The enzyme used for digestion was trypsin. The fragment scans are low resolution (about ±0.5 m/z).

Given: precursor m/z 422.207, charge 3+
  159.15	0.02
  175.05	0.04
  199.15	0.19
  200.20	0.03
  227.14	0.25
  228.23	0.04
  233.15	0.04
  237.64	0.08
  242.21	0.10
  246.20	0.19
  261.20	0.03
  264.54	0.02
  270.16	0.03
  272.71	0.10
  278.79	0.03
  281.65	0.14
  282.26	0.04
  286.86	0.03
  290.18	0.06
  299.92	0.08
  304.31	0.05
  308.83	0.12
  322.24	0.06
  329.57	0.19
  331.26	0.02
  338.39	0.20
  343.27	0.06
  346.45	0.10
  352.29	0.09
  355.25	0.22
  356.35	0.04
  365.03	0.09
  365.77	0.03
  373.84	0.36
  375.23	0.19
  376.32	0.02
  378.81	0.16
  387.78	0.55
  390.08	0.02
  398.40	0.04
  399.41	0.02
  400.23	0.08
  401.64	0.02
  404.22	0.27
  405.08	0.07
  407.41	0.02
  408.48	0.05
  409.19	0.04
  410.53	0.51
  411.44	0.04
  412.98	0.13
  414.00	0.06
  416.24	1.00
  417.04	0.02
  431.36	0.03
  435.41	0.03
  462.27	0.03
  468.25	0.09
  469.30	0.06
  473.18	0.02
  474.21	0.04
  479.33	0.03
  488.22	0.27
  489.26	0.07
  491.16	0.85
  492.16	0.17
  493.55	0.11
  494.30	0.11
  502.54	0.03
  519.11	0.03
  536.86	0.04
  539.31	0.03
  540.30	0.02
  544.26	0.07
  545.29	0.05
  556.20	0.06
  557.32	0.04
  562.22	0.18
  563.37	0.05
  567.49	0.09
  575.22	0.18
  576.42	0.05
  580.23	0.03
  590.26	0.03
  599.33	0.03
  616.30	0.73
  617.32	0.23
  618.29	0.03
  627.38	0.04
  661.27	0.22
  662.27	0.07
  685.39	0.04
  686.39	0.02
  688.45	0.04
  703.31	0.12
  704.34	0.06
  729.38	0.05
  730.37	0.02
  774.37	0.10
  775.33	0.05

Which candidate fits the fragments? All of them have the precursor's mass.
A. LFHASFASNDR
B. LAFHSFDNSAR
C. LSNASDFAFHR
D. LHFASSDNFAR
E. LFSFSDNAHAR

LFHASFASNDR, candidate A.

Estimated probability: 99%
Interpreted peaks: precursor-H2O^3+ at 416.24, y4 at 491.16, b7^2+ at 387.78, b9^2+ at 488.22, y3 at 404.22, y6^2+ at 355.25, y4^2+ at 246.20, y5 at 562.22, y4 isotope at 492.16, y5^2+ at 281.65, b6 at 703.31, b7 at 774.37, b6^2+ at 352.29, y3 isotope at 405.08, b6 isotope at 704.34, y2 at 290.18, b5 at 556.20, b7 isotope at 775.33, y5 isotope at 563.37, y1 at 175.05, b2 at 261.20